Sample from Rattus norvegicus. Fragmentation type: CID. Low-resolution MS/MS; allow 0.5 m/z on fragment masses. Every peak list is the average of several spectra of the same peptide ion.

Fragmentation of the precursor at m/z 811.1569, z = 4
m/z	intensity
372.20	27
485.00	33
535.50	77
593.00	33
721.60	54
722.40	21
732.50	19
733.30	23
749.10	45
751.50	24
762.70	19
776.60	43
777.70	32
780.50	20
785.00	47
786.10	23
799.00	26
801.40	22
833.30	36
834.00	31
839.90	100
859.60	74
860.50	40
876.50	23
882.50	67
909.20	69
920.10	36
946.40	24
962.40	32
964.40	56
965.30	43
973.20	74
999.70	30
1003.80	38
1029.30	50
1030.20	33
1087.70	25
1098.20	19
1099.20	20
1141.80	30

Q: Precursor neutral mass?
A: Mass (neutral) 3240.598 Da, computed as (m/z − 1.00728) × 4.

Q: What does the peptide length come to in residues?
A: 28 residues in total.

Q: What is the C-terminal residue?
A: R, that is, arginine.

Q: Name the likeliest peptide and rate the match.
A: {"Q[Gln->pyro-Glu]EMLLKPHSHIQVFEGAEDNLPDRDALR": "99%"}

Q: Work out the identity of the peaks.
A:
535.50,y9++
721.60,y13++
859.60,y15++
909.20,y16++
973.20,y17++
1098.20,y19++
732.50,y19+++
1141.80,y20++
882.50,y23+++
920.10,y24+++
372.20,b3+
833.30,b22+++
593.00,b10++ or y10++
1029.30,y18++ or b18++

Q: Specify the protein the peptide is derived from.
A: Glycerate kinase (Glyctk, Q0VGK3), residues 126 to 153.

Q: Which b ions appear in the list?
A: b3 and b22.

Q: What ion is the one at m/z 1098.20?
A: m/z 1098.20 corresponds to y19++, i.e. the last 19 residues (HIQVFEGAEDNLPDRDALR), charge 2+.

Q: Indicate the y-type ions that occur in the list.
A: y9, y13, y15, y16, y17, y19, y20, y23 and y24.